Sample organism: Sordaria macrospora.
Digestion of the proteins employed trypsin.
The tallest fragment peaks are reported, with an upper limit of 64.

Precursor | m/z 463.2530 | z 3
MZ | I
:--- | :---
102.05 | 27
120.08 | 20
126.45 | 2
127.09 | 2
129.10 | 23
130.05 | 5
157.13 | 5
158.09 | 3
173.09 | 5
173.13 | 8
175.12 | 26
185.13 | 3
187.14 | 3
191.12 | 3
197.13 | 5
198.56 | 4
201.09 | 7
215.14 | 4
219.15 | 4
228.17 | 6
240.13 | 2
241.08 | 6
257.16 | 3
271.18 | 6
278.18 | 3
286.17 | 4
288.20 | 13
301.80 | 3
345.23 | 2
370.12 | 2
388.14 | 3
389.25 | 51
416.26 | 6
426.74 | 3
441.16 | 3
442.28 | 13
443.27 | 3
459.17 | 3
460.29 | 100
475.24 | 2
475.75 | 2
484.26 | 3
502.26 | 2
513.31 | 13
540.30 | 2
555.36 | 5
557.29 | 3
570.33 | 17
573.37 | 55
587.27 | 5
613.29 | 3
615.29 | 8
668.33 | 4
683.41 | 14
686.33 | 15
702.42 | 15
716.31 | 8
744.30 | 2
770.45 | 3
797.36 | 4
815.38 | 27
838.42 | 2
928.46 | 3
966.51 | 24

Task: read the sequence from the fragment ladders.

Precursor neutral mass is 1386.737 Da (m/z 463.2530, charge state 3+).

From the C-terminus, the y series, with water plus one proton (19.018) as its origin:
y1 175.12: +156.10 = R
y2 288.20: +113.08 = L/I
y3 389.25: +101.05 = T
y4 460.29: +71.04 = A
y5 573.37: +113.08 = L/I
y6 702.42: +129.05 = E
Subtract the last y ion from the whole peptide (MH+): 685.32 = an unassigned stretch

b series, N-terminal end first, starting from the mass of a proton (1.007):
b2 228.17: +227.16 = a mass that would fit K + V
b(n) 615.29: +387.12 = an unassigned stretch
b(n) 686.33: +71.04 = A
b(n) 815.38: +129.05 = E
b(n) 928.46: +113.08 = L/I

These steps get as far as <227.16><387.12>AELATLR, leaving the gaps open. L is written for L/I.

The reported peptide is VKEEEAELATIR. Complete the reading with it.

227.16 Da is VK, whose residues add up to 227.163.
387.12 Da is EEE, whose residues add up to 387.128.
Its calculated mass is 1386.735 Da, and the precursor gives 1386.737.

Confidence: 95%
Peak assignments: 102.05: immonium E, 157.13: int LA-28, 158.09: y1-17, 173.09: int AT, 175.12: y1, 185.13: int LA, 187.14: int TI-28, 197.13: int TI-18, 201.09: int EA, 215.14: int TI, 228.17: b2, 271.18: y2-17, 278.18: y5-18^2, 286.17: int LAT, 288.20: y2, 370.12: int EEE-18, 388.14: int EEE, 389.25: y3, 442.28: y4-18, 459.17: int EEEA, 460.29: y4, 555.36: y5-18, 573.37: y5, 615.29: b5, 668.33: b6-18, 686.33: b6, 702.42: y6, 797.36: b7-18, 815.38: b7, 928.46: b8
Likely co-fragmented peptide: KAARPAQENISLGPQIR/4 at m/z 463.01, with 416.26: y3, 513.31: y4, 570.33: y5, 770.45: y7, 966.51: b9